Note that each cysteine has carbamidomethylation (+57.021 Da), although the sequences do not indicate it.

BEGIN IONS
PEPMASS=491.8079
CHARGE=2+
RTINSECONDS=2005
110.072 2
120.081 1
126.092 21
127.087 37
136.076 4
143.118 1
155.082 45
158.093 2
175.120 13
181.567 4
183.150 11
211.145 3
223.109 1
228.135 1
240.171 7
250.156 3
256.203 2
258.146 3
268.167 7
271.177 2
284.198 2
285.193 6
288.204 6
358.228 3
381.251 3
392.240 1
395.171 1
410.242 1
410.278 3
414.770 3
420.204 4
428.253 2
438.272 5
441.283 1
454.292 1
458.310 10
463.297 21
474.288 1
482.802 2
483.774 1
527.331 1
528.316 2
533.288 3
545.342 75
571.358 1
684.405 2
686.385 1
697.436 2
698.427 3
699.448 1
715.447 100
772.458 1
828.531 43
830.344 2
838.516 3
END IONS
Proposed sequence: GPIK(ac)SK(ac)LR, probability 90%
Calculated mass: 981.5971 Da | Mass error: +4.2 ppm | Matched intensity: 92% | Protein's organism: Saccharomyces cerevisiae | Order not shown by the fragments: none
Annotation:
- 126.092: immonium K(ac)-NH3
- 127.087: a2
- 143.118: immonium K(ac)
- 155.082: b2
- 158.093: y1-NH3
- 175.120: y1
- 183.150: internal PI-CO
- 211.145: internal PI
- 240.171: a3
- 250.156: b3-H2O
- 256.203: internal IK(ac)-CO
- 258.146: internal K(ac)S
- 268.167: b3
- 271.177: y2-NH3
- 284.198: internal IK(ac)
- 288.204: y2
- 358.228: y5++
- 381.251: internal PIK(ac)
- 410.242: internal K(ac)SK(ac)-H2O
- 410.278: a4
- 414.770: y6++
- 428.253: internal K(ac)SK(ac)
- 438.272: b4
- 441.283: y3-NH3
- 454.292: y7-H2O++
- 458.310: y3
- 463.297: y7++
- 482.802: precursor-H2O++
- 527.331: y4-H2O
- 528.316: y4-NH3
- 545.342: y4
- 697.436: y5-H2O
- 698.427: y5-NH3
- 715.447: y5
- 828.531: y6

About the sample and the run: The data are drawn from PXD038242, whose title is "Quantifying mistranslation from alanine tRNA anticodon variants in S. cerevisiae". The sample originates from Saccharomyces cerevisiae. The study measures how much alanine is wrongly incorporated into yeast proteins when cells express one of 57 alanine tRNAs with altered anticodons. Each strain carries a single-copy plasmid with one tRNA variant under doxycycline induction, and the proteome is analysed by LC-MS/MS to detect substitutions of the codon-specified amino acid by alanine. Conditions of this sample: material: cells; medium: medium lacking leucine and uracil. Digestion of the proteins employed trypsin. Spectra were recorded on Orbitrap Eclipse using HCD fragmentation.